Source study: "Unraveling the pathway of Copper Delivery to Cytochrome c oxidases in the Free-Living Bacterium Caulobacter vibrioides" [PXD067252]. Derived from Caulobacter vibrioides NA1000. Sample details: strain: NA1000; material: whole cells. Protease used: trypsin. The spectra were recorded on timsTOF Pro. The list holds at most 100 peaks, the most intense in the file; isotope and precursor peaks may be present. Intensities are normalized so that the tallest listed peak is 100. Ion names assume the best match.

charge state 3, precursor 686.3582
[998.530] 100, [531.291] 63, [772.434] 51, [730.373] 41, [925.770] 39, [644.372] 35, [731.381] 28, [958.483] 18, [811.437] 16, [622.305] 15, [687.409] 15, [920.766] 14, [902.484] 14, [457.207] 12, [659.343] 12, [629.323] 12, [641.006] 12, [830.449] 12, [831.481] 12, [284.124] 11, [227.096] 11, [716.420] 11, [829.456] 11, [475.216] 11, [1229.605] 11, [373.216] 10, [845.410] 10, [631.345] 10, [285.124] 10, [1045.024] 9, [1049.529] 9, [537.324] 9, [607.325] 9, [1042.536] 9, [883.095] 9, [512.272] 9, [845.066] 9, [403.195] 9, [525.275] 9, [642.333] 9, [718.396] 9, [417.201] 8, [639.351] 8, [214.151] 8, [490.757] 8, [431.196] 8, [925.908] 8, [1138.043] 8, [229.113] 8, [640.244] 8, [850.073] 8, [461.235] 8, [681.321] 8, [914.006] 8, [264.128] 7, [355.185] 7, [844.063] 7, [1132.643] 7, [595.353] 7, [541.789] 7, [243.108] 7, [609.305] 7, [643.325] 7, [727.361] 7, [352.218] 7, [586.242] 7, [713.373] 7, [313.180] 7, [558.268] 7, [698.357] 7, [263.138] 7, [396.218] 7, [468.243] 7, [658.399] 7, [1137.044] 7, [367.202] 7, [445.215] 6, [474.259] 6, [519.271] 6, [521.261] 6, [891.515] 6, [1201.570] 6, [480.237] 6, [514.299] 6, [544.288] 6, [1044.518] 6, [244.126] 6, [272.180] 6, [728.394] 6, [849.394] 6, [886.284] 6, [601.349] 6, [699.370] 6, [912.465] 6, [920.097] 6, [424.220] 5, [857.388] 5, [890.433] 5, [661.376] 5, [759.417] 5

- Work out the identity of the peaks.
  373.216 -> y3; 531.291 -> y5; 644.372 -> y6; 772.434 -> y8; 998.530 -> y10; 475.216 -> b4; 659.343 -> b6; 730.373 -> b7; 829.456 -> b8; 958.483 -> b9; 490.757 -> y10-H2O++; 457.207 -> b4-H2O; 811.437 -> b8-H2O; 631.345 -> a6; 284.124 -> int. PEG; 468.243 -> int. PEGAI; 731.381 -> b7 M+1

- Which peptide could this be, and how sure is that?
  TPFEALAVETPEGAISATPR
Est. probability: 99%
Not ruled out: none

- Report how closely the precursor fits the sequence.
  The theoretical m/z is 686.3565, which gives an error of +2.5 ppm.

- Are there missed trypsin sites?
  No, none.

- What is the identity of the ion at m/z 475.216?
  What appears at m/z 475.216 is b4, namely the first 4 residues (TPFE), charge 1+.